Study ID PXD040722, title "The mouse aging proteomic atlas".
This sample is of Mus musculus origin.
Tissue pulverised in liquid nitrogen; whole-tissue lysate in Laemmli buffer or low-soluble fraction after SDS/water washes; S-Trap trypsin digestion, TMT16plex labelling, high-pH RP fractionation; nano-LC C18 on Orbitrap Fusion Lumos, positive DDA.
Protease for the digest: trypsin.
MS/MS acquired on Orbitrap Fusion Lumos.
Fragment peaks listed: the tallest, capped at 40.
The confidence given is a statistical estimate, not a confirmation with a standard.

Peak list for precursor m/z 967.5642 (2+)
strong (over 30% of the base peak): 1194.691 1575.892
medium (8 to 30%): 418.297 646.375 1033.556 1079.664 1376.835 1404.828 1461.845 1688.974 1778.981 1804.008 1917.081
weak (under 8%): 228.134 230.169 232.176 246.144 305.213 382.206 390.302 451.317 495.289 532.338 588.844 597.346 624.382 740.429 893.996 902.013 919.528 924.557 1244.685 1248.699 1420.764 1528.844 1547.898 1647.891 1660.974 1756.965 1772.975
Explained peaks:
246.144,y2 +NL
740.429,y7
418.297,b1 +[TMTpro]-L
532.338,b2 +N
1079.664,b4 +K[TMTpro]D
1194.691,b5 +D
646.375,b6^2 +P
1404.828,b7 +I
1461.845,b8 +G
1575.892,b9 +N
1688.974,b10 +I
902.013,b11^2 +N
228.134,y2-H2O
390.302,a1
1376.835,a7
1547.898,a9
1660.974,a10
382.206,int(PIGN)
495.289,int(PIGNI)
305.213,cleaved tag
Peptide: [TMTpro]-LNK[TMTpro]DDPIGNINL
Estimated confidence: near certain
Error: +0.5 ppm | Share of listed intensity explained: 74% | Cleavages seen: 10 of 11 | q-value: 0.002 | Protein's organism: Mus musculus | Cleavage: one end was not made by the enzyme